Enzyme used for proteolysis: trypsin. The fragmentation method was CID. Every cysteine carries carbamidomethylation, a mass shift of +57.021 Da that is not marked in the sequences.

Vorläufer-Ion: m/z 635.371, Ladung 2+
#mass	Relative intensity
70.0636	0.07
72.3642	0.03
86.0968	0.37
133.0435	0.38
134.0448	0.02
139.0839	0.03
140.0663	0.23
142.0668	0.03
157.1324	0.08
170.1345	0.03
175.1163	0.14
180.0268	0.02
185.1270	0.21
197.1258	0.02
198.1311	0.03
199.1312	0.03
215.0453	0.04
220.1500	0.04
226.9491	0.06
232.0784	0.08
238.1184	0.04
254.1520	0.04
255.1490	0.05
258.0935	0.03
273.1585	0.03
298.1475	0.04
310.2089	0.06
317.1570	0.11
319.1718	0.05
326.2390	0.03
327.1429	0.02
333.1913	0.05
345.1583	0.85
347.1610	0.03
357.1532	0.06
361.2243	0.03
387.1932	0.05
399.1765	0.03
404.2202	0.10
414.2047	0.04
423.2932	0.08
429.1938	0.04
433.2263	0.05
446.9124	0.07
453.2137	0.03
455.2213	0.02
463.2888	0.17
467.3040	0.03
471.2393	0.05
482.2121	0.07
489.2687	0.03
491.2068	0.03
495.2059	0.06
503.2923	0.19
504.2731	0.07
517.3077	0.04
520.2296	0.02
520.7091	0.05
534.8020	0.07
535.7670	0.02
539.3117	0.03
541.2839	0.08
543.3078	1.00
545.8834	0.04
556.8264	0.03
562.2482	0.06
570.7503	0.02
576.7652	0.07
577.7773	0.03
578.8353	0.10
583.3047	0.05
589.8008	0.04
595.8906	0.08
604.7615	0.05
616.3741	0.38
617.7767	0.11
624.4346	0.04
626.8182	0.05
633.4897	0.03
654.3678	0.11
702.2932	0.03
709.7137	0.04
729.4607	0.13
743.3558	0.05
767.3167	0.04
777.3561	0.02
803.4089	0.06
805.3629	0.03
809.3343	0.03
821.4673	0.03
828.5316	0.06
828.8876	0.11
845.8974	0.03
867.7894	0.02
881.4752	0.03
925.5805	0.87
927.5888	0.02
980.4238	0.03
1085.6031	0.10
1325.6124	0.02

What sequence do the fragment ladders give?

The precursor m/z of 635.371 at charge 2+ translates to a neutral mass of 1268.727 Da.

Stepping through the y ions from the C-terminus, beginning from water plus a proton (19.018):
y1 175.1163: +156.0985 = R
y3 333.1913: +158.0750 = possibly A + S, or G + T (order not shown)
y4 404.2202: +71.0289 = A
y5 503.2923: +99.0721 = V
y6 616.3741: +113.0818 = L/I
y7 729.4607: +113.0866 = L/I
y8 828.5316: +99.0709 = V
y9 925.5805: +97.0489 = P
y10 1085.6031: +160.0226 = C(+57.02)
Between the last y ion and the whole peptide (MH+): 184.13 = possibly A + L/I (order not shown)

b series, N-terminal end first, starting from the mass of a proton (1.007):
b2 185.1270: +184.1197 = possibly A + L/I (order not shown)
b3 345.1583: +160.0313 = C(+57.02)
b5 541.2839: +196.1256 = possibly P + V (order not shown)
b6 654.3678: +113.0839 = L/I

Together the steps give <gap 184.1197>CPVLLVA<gap 158.0750>R, with each open stretch written as its mass. Read L as L or I.

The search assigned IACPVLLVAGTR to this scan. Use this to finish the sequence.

The gap of 184.1197 is IA, calculated 184.121.
The gap of 158.0750 is GT, calculated 158.069.
The whole peptide comes to 1268.727 Da, against 1268.727 measured.

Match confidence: near certain
Peaks accounted for:
  70.06 P immonium
  86.10 L/I immonium
  133.04 C(cam) immonium
  157.13 a(2)
  175.12 y(1)
  185.13 b(2)
  197.13 internal-PV
  310.21 internal-PVL
  327.14 b(3)-H2O
  333.19 y(3)
  345.16 b(3)
  387.19 y(4)-NH3
  404.22 y(4)
  423.29 internal-PVLL
  463.29 y(9)++
  503.29 y(5)
  534.80 y(10)-NH3++
  541.28 b(5)
  543.31 y(10)++
  578.84 y(11)++
  616.37 y(6)
  654.37 b(6)
  729.46 y(7)
  828.53 y(8)
  925.58 y(9)
  1085.60 y(10)